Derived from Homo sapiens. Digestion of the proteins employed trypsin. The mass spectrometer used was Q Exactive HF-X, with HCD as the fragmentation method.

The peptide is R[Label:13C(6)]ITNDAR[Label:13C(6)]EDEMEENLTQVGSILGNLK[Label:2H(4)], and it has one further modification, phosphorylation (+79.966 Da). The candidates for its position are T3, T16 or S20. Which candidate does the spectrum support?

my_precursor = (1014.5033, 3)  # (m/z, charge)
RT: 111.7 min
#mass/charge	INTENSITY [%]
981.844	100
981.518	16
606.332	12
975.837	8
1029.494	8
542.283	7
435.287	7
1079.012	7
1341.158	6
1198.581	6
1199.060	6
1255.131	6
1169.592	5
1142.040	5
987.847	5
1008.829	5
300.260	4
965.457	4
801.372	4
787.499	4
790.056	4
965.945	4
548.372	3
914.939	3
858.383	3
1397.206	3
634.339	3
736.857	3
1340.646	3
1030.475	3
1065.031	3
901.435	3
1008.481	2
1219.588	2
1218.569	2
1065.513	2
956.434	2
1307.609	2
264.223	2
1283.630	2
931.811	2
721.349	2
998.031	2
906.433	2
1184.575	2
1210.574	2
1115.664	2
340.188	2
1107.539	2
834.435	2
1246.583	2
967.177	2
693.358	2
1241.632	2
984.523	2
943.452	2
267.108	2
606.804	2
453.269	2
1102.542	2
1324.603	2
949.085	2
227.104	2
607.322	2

The fragment evidence, b16++ at 965.457, b17++ at 1029.494 and b18++ at 1079.012, agrees with S20 but not with T16. Agreement with b9++ at 542.283, b5+ at 606.332 and b17++ at 1029.494 is found for S20 but not for T3. S20 is the modified position, so the peptide reads R[Label:13C(6)]ITNDAR[Label:13C(6)]EDEMEENLTQVGS[Phospho]ILGNLK[Label:2H(4)].

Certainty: 0.99
Peak assignments: 264.223 = y2+, 435.287 = y4+, 542.283 = b9++, 548.372 = y5+, 606.332 = b5+, 606.804 = b10++, 607.322 = y11++, 736.857 = b12++, 787.499 = y8-H3PO4+, 801.372 = b13++, 858.383 = b14++, 906.433 = b15-NH3++, 914.939 = b15++, 956.434 = b16-H2O++, 965.457 = b16++, 981.844 = prec-H3PO4+++, 1008.481 = prec-H2O+++, 1008.829 = prec-NH3+++, 1029.494 = b17++, 1079.012 = b18++, 1107.539 = b19++, 1115.664 = y11-H3PO4+, 1142.040 = b20-H3PO4++, 1169.592 = y21-H3PO4++, 1198.581 = b21-H3PO4++, 1218.569 = y21++, 1255.131 = b22-H3PO4++, 1283.630 = b23-H3PO4++, 1324.603 = y23-NH3++, 1340.646 = b24-H3PO4++, 1341.158 = b24-H3PO4++ isotope, 1397.206 = b25-H3PO4++